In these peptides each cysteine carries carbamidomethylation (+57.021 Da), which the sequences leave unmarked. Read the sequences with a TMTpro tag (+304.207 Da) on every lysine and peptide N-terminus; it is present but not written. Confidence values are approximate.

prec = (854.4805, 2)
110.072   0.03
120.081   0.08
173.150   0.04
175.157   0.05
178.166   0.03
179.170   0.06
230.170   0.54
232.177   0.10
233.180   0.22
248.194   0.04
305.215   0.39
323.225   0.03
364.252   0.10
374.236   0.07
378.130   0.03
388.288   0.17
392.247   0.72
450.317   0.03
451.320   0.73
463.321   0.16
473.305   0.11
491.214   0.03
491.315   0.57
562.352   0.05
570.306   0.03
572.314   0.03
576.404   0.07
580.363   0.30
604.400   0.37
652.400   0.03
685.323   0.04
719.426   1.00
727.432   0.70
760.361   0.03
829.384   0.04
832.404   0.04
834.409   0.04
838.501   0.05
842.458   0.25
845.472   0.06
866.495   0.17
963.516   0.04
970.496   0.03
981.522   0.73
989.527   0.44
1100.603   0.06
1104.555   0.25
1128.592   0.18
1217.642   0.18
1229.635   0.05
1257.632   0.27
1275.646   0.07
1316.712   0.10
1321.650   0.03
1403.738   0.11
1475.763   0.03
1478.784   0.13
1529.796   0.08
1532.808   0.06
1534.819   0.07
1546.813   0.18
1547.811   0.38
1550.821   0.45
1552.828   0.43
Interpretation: SVLDFDFEK - confident, 99%
Calculated monoisotopic mass: 1706.9376 Da
Precursor error: +5.2 ppm
Explained intensity: 69%
Cleavages seen: 8 of 8
Protein's organism: Homo sapiens
Precursor neutral mass: 1706.946 Da
Annotated peaks: {"120.081": "imm(F)", "305.215": "whole tag", "364.252": "a1", "378.130": "int DFD", "392.247": "b1", "451.320": "y1", "463.321": "a2", "473.305": "b2-H2O", "491.214": "int LDFD", "491.315": "b2", "562.352": "y2-H2O", "576.404": "a3", "580.363": "y2", "604.400": "b3", "719.426": "b4", "727.432": "y3", "838.501": "a5", "842.458": "y4", "845.472": "precursor-H2O^2+", "866.495": "b5", "963.516": "b6-H2O", "981.522": "b6", "989.527": "y5", "1100.603": "a7", "1104.555": "y6", "1128.592": "b7", "1217.642": "y7", "1229.635": "a8", "1257.632": "b8", "1316.712": "y8"}

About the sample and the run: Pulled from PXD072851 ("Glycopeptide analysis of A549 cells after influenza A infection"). Recorded for this sample: organism: Homo sapiens; influenza A virus; strain: A549; material: cells; fraction: F14. Digestion was done with trypsin. Frag. method: HCD.